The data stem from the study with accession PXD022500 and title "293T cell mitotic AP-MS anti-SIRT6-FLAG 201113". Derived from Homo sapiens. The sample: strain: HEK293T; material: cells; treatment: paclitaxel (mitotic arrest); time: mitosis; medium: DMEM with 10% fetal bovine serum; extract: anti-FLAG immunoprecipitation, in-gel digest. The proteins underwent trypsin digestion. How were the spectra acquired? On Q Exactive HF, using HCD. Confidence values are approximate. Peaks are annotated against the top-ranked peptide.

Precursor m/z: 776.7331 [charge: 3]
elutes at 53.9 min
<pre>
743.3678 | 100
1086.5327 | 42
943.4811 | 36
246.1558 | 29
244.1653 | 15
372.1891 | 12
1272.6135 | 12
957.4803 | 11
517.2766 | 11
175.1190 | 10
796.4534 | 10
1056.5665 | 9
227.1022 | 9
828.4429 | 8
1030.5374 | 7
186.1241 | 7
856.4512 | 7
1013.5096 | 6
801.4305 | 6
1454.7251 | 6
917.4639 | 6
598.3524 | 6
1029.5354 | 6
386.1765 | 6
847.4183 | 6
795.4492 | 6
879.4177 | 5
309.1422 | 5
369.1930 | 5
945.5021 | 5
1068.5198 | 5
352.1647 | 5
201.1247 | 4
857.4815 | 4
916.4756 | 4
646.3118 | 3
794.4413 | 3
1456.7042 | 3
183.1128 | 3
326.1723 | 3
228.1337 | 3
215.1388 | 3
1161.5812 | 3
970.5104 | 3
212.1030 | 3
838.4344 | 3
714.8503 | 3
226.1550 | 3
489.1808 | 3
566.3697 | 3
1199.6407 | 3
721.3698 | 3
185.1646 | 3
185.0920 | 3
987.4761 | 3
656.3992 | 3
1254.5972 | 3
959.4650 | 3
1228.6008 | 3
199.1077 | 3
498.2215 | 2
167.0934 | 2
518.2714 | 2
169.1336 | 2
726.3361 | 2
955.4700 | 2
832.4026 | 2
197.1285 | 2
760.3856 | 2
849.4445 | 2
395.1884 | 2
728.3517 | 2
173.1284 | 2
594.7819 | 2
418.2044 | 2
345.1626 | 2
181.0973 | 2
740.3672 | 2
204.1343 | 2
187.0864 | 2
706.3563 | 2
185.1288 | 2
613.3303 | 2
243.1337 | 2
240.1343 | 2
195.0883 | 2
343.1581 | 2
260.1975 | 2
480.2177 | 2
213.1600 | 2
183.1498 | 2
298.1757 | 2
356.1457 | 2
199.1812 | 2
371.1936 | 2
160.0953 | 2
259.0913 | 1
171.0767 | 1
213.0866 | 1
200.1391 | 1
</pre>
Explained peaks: 173.1284 -> int VT-CO | 175.1190 -> y1 | 181.0973 -> y3²⁺ | 183.1128 -> int VT-H2O | 185.1288 -> int LA | 199.1077 -> int PE-CO | 201.1247 -> int VT | 227.1022 -> int PE | 246.1558 -> y2 | 259.0913 -> int EE | 298.1757 -> int SIP | 326.1723 -> int PEV | 343.1581 -> int VGDA | 372.1891 -> y7²⁺ | 418.2044 -> y4 | 489.1808 -> int TEEE | 498.2215 -> int PEVGD | 517.2766 -> y5 | 598.3524 -> b5 | 646.3118 -> y6 | 726.3361 -> y7-NH3 | 728.3517 -> b12-NH3²⁺ | 743.3678 -> y7 | 828.4429 -> b7 | 838.4344 -> y8-H2O | 856.4512 -> y8 | 943.4811 -> y9 | 957.4803 -> b8 | 1056.5665 -> y10 | 1068.5198 -> b9-H2O | 1086.5327 -> b9 | 1254.5972 -> b10-H2O | 1272.6135 -> b10 | 1454.7251 -> b12-H2O
Proposed peptide: K(+57.02)LAEVTEEEWLSIPEVGDAR (0.60); (+57.02)-KLAEVTEEEWLSIPEVGDAR (0.25)
Source protein: Pre-mRNA-processing factor 6 (PRPF6, O94906)
Protein positions: 148-167
Organism: Homo sapiens